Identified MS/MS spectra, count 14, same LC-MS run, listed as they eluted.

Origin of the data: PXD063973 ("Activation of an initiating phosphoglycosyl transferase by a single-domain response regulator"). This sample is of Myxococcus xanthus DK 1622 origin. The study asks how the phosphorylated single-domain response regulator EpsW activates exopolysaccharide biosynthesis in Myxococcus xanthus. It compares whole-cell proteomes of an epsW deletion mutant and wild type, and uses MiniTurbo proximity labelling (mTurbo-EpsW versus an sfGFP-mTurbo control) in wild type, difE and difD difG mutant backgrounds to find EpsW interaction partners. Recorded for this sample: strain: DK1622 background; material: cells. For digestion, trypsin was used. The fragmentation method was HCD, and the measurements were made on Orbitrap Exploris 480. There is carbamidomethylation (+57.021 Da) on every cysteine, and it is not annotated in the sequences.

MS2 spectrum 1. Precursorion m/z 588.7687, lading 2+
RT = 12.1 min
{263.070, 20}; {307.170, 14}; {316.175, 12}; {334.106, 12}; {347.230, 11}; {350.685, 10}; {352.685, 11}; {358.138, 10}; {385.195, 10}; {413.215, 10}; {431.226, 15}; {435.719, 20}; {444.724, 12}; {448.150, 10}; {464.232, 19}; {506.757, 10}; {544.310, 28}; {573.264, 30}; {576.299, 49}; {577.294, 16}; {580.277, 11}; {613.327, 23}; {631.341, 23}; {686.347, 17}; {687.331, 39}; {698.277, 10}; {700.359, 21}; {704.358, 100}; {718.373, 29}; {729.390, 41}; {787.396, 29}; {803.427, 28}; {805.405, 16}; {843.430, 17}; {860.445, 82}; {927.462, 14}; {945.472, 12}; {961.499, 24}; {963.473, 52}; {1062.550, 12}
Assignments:
  263.070 b2
  334.106 b3
  413.215 y8-H2O++
  448.150 b4
  729.390 y7
  843.430 y8
Rank 1: M(+15.99)DANPTLGEGR
Confidence: good
Precursor mass error: -1.1 ppm
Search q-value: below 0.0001
Taxon: Myxococcus xanthus
Another precursor seems to contribute: KGSGTLSSSTGVQNDVTK, 3+, precursor 589.30. Ions: y3 347.230, b5 431.226, b6 544.310, y5 576.299, b7 631.341, y6 704.358, b8 718.373, y7 803.427, b9 805.405, y8 860.445, y9 961.499, b11 963.473, b12 1062.550

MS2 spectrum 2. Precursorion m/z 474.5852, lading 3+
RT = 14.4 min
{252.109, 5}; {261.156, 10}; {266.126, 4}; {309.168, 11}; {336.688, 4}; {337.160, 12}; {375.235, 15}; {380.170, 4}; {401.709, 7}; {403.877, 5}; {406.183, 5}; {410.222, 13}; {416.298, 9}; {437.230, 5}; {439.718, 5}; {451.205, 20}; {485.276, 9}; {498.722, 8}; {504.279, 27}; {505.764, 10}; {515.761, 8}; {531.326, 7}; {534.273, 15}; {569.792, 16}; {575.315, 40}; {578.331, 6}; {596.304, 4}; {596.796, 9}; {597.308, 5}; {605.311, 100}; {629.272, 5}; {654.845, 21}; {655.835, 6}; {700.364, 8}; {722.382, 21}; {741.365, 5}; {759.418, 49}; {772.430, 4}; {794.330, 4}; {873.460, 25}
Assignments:
  375.235 y3
  504.279 y4
  575.315 y5
  700.364 b6
  722.382 y6
Rank 1: KKEQDAFAESLR
Confidence: good
Precursor mass error: +1.9 ppm
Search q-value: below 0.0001
Taxon: Myxococcus xanthus
Another precursor seems to contribute: LVAAGHNPMDIKR, 3+, precursor 474.59. Ions: y3 416.298, y4 531.326, y6 759.418, y7 873.460

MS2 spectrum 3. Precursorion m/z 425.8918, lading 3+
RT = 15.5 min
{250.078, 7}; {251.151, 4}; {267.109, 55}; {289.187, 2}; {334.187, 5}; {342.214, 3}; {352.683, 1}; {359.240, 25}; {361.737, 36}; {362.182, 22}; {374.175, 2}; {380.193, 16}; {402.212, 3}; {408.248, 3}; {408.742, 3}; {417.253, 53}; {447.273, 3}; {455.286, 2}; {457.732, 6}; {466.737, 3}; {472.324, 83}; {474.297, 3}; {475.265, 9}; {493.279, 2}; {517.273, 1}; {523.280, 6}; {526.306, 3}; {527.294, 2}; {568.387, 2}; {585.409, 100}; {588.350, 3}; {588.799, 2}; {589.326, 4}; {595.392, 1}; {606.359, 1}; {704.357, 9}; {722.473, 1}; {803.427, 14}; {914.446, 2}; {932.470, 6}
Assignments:
  289.187 y3
  352.683 y7++
  402.212 y8++
  457.732 y9-H2O++
  466.737 y9++
  474.297 y5
  523.280 y10++
  588.799 y11++
  589.326 y6
  704.357 y7
  803.427 y8
  914.446 y9-H2O
  932.470 y9
Rank 1: VMLEVDDGKAAK
Confidence: good
Precursor mass error: -0.4 ppm
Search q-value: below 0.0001
Taxon: Myxococcus xanthus
Another precursor seems to contribute: EHILLAR, 2+, precursor 426.26. Ions: b2 267.109, y3 359.240, b3 380.193, y4 472.324, b4 493.279, y5 585.409, b5 606.359

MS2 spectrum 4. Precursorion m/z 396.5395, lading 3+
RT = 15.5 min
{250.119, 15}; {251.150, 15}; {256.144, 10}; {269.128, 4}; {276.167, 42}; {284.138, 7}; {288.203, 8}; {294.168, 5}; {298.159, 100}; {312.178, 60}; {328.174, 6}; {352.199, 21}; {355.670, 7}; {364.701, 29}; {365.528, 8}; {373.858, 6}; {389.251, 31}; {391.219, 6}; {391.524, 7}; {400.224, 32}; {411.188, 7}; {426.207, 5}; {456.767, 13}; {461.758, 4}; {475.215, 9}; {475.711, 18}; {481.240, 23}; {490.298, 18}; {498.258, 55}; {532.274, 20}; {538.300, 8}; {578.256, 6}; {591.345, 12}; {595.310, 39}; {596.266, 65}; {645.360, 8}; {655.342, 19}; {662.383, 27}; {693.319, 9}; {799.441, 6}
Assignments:
  276.167 b2
  298.159 y5++
  355.670 y6++
  595.310 y5
  693.319 y6-NH3
Rank 1: FKTTDFSSVR
Confidence: good
Precursor mass error: -1.3 ppm
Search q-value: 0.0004
Taxon: Myxococcus xanthus

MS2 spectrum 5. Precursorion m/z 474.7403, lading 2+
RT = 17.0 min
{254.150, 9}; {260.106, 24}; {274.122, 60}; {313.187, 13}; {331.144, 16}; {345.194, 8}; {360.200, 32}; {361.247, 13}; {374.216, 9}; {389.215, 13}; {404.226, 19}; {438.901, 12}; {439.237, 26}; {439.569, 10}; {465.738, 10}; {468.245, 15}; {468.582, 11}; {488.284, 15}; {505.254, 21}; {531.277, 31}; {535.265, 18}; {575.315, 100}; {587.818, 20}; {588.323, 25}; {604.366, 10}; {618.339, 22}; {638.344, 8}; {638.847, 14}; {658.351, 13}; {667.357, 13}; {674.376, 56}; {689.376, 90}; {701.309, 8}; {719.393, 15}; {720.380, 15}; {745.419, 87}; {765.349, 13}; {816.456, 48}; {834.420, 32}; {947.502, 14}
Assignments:
  260.106 b2
  331.144 b3
  345.194 y6++
  374.216 y3
  465.738 precursor-H2O++
  505.254 y4
  618.339 y5
  689.376 y6
Rank 1: CVALMAQR
Confidence: firm
Precursor mass error: -2.2 ppm
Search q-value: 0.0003
Taxon: Myxococcus xanthus
Another precursor seems to contribute: SGTLNLDDKDITK, 3+, precursor 473.92. Ions: y3 361.247, y5 604.366, y6 719.393, y7 834.420, y8 947.502

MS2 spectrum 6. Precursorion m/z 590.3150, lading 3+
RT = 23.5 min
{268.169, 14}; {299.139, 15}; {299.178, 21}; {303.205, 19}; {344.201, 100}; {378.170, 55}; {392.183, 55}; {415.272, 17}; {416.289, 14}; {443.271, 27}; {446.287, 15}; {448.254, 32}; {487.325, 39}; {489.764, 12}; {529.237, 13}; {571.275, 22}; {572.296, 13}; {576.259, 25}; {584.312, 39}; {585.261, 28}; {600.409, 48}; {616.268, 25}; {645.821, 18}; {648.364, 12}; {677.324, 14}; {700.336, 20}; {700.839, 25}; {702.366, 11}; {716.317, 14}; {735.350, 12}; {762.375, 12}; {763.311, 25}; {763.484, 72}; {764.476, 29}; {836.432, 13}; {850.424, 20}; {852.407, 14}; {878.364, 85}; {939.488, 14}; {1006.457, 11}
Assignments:
  303.205 y3
  416.289 y4
  446.287 y8++
  487.325 y5
  529.237 b4
  576.259 b9-H2O++
  584.312 precursor-H2O+++
  585.261 b9++
  600.409 y6
  616.268 b5
  677.324 b11++
  762.375 b13++
  763.484 y7
  878.364 b7
  1006.457 b8
Rank 1: QRDESFDKYIALGVK
Confidence: firm
Precursor mass error: +4.3 ppm
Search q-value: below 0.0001
Taxon: Myxococcus xanthus

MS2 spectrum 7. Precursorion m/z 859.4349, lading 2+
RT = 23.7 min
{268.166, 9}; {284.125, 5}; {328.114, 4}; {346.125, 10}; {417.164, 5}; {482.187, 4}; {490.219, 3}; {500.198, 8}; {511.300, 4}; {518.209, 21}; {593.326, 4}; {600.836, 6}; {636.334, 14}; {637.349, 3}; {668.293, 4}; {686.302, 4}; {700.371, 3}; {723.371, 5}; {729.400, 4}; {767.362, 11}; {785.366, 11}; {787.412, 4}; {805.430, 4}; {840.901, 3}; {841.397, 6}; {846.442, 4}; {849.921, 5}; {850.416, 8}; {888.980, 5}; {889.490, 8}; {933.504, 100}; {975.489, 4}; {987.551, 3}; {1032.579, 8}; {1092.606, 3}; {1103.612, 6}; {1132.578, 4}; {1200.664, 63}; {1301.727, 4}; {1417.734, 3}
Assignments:
  268.166 int. PAV
  284.125 b3-H2O
  328.114 int. TED-H2O
  346.125 int. TED
  417.164 b4
  490.219 a5
  500.198 b5-H2O
  518.209 b5
  600.836 y12++
  636.334 y6
  668.293 b7-H2O
  686.302 b7
  700.371 y14-NH3++
  723.371 y7
  767.362 b8-H2O
  785.366 b8
  850.416 precursor-H2O++
  933.504 y9
  1032.579 y10
  1103.612 y11
  1200.664 y12
  1301.727 y13
Rank 1: ATEDTPAVPLSPYAASK
Confidence: good
Precursor mass error: -1.0 ppm
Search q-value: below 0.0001
Taxon: Myxococcus xanthus

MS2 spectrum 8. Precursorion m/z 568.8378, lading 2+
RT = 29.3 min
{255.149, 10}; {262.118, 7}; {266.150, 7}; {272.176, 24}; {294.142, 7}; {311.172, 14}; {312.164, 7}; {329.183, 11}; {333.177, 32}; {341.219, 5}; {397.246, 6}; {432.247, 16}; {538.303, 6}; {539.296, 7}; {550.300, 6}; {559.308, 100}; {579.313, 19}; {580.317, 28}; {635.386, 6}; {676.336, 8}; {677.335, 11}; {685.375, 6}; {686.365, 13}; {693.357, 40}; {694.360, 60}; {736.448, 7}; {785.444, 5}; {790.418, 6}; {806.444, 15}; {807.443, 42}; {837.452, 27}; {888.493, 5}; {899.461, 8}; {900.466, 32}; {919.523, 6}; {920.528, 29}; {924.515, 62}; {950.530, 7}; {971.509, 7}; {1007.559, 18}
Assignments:
  635.386 y5
  736.448 y6
  924.515 y8
Rank 1: VISTTSLFLR
Confidence: good
Precursor mass error: +0.8 ppm
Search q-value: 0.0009
Taxon: Myxococcus xanthus

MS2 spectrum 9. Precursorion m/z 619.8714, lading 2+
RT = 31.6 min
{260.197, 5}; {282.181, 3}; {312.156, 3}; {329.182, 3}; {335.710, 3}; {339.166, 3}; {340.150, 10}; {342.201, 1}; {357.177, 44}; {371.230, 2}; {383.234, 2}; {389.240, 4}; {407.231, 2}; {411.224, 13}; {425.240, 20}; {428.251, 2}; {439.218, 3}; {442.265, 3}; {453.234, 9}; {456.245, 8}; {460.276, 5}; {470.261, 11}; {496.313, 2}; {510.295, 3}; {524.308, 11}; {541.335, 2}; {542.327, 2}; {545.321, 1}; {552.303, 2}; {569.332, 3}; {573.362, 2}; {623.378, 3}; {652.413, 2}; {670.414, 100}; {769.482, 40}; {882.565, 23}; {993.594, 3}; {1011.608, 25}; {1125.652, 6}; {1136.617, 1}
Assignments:
  260.197 y2
  282.181 int. PLA
  329.182 a3
  335.710 y6++
  339.166 b3-H2O
  340.150 b3-NH3
  342.201 int. ELV
  357.177 b3
  371.230 y3-H2O
  389.240 y3
  411.224 int. PLAE
  442.265 y4-H2O
  453.234 b4-NH3
  456.245 int. NELV
  460.276 y4
  470.261 b4
  524.308 int. PLAEL
  541.335 a5
  552.303 b5-NH3
  569.332 b5
  573.362 y5
  670.414 y6
  769.482 y7
  882.565 y8
  993.594 y9-H2O
  1011.608 y9
  1125.652 y10
Rank 1: LNELVPLAELK
Confidence: firm
Precursor mass error: +0.0 ppm
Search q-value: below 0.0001
Taxon: Myxococcus xanthus

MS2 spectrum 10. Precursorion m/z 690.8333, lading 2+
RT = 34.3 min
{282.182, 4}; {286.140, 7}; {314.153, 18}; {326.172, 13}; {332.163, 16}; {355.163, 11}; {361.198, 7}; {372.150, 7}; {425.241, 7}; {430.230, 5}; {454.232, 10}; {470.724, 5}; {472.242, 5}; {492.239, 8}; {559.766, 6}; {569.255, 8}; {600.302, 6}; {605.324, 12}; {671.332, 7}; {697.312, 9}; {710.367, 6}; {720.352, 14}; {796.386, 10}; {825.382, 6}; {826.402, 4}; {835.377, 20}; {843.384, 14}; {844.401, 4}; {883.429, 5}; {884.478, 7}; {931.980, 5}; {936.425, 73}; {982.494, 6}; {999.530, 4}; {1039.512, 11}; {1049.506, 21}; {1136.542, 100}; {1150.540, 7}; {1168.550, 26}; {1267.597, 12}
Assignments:
  314.153 b3-H2O
  332.163 b3
  361.198 y2
  492.239 y3
  559.766 y9-H2O++
  605.324 y4
  720.352 y5
  835.377 y6
  936.425 y7
  1049.506 y8
  1136.542 y9
Rank 1: LMSITDDLMWR
Confidence: firm
Precursor mass error: -4.1 ppm
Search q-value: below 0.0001
Taxon: Myxococcus xanthus

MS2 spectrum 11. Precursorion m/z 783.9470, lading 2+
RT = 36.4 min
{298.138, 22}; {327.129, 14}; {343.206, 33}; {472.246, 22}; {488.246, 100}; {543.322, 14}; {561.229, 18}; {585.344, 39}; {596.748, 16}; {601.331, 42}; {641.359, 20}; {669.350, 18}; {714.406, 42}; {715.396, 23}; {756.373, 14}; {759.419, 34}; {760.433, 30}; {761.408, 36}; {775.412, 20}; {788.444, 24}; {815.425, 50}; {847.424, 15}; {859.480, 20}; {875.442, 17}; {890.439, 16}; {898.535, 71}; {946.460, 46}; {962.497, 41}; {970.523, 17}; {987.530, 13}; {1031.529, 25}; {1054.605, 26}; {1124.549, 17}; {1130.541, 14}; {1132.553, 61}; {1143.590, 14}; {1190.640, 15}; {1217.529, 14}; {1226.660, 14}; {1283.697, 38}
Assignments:
  488.246 y4
  601.331 y5
  641.359 a8
  669.350 b8
  714.406 y6
  898.535 y8
  1054.605 y10
  1226.660 y12
  1283.697 y13
Rank 1: LGIGGDGVLALLPSER
Confidence: good
Precursor mass error: +1.1 ppm
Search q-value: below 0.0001
Taxon: Myxococcus xanthus

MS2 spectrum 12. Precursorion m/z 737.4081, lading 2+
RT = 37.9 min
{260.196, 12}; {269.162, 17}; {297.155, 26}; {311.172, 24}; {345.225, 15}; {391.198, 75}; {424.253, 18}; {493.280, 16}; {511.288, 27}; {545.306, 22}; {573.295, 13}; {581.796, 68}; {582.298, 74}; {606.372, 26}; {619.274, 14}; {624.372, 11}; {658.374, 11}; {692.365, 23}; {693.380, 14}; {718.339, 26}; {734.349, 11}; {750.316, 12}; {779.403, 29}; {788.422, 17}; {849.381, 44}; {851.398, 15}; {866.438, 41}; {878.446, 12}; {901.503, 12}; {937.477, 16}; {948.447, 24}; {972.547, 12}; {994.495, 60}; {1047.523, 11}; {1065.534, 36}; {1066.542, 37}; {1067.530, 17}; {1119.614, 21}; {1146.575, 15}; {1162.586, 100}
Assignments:
  573.295 b6
  658.374 y12++
  788.422 y7
  901.503 y8
  972.547 y9
  1119.614 y10
Rank 1: GTPVFALSNLLADR
Confidence: good
Precursor mass error: +2.0 ppm
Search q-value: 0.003
Taxon: Myxococcus xanthus
Another precursor seems to contribute: VDVQEFMVVPAGASSFAEGLR, 3+, precursor 737.04. Ions: y3 345.225, y5 545.306, b6 718.339, y7 779.403, b7 849.381, y8 866.438, y9 937.477, b8 948.447, y10 994.495, y11 1065.534, y12 1162.586

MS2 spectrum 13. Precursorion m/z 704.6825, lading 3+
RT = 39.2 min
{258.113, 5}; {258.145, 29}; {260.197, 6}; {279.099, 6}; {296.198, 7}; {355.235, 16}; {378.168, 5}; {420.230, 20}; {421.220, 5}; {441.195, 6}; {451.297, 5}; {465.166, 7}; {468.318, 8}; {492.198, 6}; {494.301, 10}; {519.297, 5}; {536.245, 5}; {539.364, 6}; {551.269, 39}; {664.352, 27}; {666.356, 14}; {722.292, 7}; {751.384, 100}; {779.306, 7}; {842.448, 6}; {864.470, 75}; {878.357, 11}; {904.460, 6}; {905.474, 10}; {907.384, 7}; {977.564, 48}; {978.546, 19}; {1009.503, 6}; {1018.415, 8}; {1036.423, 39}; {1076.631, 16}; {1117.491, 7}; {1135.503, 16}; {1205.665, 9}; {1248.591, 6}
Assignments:
  258.145 b3
  260.197 y2
  279.099 int. YD
  378.168 int. VYD
  420.230 y3
  465.166 int. YDAD
  492.198 int. SLMC
  536.245 b5
  551.269 y4
  664.352 y5
  722.292 b7
  751.384 y6
  864.470 y7
  907.384 b9
  977.564 y8
  1018.415 b10-H2O
  1036.423 b10
  1076.631 y9
  1117.491 b11-H2O
  1135.503 b11
  1205.665 y10
  1248.591 b12
Rank 1: SAVYDADGQEVLISLMCIK
Confidence: firm
Precursor mass error: -1.0 ppm
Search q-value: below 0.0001
Taxon: Myxococcus xanthus

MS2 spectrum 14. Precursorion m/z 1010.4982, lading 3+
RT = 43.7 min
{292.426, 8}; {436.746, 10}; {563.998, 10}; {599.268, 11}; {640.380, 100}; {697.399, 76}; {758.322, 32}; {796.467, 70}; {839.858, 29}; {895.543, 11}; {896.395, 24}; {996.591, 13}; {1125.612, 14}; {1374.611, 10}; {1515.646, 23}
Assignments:
  599.268 b7
  640.380 y6
  697.399 y7
  796.467 y8
  895.543 y9
  996.591 y10
  1125.612 y11
  1515.646 b15
Rank 1: EGAQAAASWENDDAVYLIETVVGPPLSAR
Confidence: good
Precursor mass error: -1.7 ppm
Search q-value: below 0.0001
Taxon: Myxococcus xanthus